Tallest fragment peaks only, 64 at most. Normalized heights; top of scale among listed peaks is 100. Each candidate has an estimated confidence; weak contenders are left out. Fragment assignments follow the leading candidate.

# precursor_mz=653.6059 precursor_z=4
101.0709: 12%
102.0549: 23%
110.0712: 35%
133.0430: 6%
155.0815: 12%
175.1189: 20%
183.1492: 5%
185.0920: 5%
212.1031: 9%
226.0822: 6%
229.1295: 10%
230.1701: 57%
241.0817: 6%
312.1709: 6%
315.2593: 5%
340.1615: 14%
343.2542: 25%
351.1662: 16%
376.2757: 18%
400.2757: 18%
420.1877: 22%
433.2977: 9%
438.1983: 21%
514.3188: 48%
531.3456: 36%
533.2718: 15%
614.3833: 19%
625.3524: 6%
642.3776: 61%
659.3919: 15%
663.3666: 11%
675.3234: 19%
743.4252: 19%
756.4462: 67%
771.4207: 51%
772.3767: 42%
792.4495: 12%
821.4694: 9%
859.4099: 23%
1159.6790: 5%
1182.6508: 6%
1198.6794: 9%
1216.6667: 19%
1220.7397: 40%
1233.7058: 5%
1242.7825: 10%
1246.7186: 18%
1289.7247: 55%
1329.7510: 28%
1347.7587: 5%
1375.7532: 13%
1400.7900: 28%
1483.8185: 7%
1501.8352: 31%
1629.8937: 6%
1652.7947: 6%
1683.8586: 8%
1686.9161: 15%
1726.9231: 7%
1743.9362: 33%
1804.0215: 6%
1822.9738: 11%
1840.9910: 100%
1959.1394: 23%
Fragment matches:
101.0709 → immonium Q
102.0549 → immonium E
133.0430 → immonium C(cam)
155.0815 → internal-PG
175.1189 → y_1+
185.0920 → internal-SP
212.1031 → internal-PGG
230.1701 → intact tag
315.2593 → a_1+
340.1615 → internal-PGGQ
343.2542 → b_1+
400.2757 → b_2+
514.3188 → b_3+
614.3833 → a_4+
625.3524 → b_4-NH3+
642.3776 → b_4+
675.3234 → y_6+
743.4252 → a_5+
771.4207 → b_5+
772.3767 → y_7+
859.4099 → y_8+
1216.6667 → y_9+
1329.7510 → y_10+
1400.7900 → y_11+
1483.8185 → y_12-H2O+
1501.8352 → y_12+
1629.8937 → y_13+
1686.9161 → y_14+
1726.9231 → y_15-NH3+
1743.9362 → y_15+
1840.9910 → y_16+
Call: [TMT6plex]-LGNQEPGGQTALK[TMT6plex]SPPGVC[Carbamidomethyl]SR 99%
Calculated mass: 2610.3954 Da
Error: -0.3 ppm
Intensity explained: 59%
Cleavages seen: 16 of 20
Protein match: Alpha-2-antiplasmin (SERPINF2, P08697)
Protein positions: 52-72
Taxon: Homo sapiens
Residues whose order the peaks leave open: P16-S20

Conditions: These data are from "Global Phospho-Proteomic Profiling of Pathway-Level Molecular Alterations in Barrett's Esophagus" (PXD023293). This sample is of Homo sapiens origin. The sample: material: esophageal biopsy; multiplexed: Barrett's esophagus, paired adjacent normal and non-Barrett's control biopsies. Digestion of the proteins employed trypsin. Measured on Q Exactive HF-X. Peaks come from MaxQuant's processed lists, in which most multiply charged fragments are given as 1+.